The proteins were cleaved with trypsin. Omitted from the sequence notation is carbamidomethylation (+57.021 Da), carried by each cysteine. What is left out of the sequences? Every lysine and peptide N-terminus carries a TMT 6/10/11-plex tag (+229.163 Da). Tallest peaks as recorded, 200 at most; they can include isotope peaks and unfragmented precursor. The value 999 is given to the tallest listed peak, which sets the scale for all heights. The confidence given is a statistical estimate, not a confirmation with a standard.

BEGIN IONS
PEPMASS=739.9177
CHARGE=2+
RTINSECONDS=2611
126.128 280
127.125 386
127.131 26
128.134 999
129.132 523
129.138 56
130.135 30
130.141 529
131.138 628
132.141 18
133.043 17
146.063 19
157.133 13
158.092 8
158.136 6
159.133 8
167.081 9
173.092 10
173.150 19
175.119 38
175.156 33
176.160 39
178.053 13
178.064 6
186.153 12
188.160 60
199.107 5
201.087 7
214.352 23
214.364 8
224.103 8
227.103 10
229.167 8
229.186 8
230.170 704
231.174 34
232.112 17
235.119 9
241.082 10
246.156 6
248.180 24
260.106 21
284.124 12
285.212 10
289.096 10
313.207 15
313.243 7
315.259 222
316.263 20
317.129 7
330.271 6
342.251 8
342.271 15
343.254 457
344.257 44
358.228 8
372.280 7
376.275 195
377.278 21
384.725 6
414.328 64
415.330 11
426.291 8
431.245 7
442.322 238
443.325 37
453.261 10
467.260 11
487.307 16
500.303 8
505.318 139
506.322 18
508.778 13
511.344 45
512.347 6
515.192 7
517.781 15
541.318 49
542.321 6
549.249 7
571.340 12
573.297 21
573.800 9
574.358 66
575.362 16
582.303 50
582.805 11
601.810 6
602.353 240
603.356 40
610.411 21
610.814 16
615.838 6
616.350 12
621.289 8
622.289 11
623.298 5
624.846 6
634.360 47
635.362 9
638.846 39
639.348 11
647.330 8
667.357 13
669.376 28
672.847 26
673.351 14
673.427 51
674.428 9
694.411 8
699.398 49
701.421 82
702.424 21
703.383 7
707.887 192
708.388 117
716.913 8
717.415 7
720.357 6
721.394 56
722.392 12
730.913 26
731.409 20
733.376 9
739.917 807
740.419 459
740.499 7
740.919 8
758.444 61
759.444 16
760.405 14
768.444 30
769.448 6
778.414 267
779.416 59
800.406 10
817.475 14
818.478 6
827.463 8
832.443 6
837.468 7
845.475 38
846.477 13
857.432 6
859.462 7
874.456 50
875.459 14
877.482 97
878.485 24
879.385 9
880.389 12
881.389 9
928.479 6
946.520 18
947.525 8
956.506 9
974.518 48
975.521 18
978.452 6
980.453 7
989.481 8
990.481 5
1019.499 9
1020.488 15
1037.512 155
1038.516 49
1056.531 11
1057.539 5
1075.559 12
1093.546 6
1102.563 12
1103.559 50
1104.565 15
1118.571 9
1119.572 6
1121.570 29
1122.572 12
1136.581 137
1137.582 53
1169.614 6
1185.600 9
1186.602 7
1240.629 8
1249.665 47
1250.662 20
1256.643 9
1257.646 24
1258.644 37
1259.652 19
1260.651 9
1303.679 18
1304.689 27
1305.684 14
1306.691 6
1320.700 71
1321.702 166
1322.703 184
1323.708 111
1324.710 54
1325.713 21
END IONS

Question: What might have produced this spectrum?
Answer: LVCVGSEEK - 99%

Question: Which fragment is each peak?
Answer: 128.13: tag reporter, 739.92: precursor^2+, 230.17: cleaved tag, 131.14: tag reporter, 130.14: tag reporter, 129.13: tag reporter, 740.42: precursor^2+ 13C, 343.25: b1, 127.13: tag reporter, 126.13: tag reporter, 778.41: y5, 602.35: b3, 442.32: b2, 315.26: a1, 376.28: y1, 1037.51: y7, 505.32: y2, 1136.58: y8, 877.48: y6, 701.42: b4, 574.36: a3, 414.33: a2, 758.44: b5, 779.42: y5 13C, 129.14: tag reporter, 721.39: y4, 1137.58: y8 13C, 673.43: a4, 1103.56: b8, 1038.52: y7 13C, 974.52: b7, 634.36: y3, 344.26: b1 13C, 603.36: b3 13C, 845.48: b6, 443.33: b2 13C, 231.17: cleaved tag 13C, 130.14: tag reporter, 730.91: precursor-H2O^2+, 127.13: tag reporter, 878.49: y6 13C, 702.42: b4 13C, 260.11: VC internal, 377.28: y1 13C, 731.41: precursor-H2O^2+ 13C, 316.26: a1 13C, 946.52: a7, 506.32: y2 13C, 975.52: b7 13C, 132.14: tag reporter 13C, 133.04: imm(C(cam)), 232.11: VC-CO internal, 575.36: a3 13C, 487.31: y2-H2O, 759.44: b5 13C, 1020.49: y7-NH3, 1104.57: b8 13C, 817.48: a6, 760.41: y5-H2O, 846.48: b6 13C, 1075.56: a8, 616.35: y3-H2O, 722.39: y4 13C, 415.33: a2 13C, 635.36: y3 13C, 956.51: b7-H2O, 1118.57: y8-H2O, 674.43: a4 13C, 1019.50: y7-H2O, 827.46: b6-H2O, 947.53: a7 13C, 740.92: precursor^2+ 13C2, 703.38: y4-H2O, 317.13: CVG internal, 818.48: a6 13C, 1119.57: y8-H2O 13C

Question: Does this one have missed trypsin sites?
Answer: No missed sites.

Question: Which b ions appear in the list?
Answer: b1, b2, b3, b4, b5, b6, b7 and b8.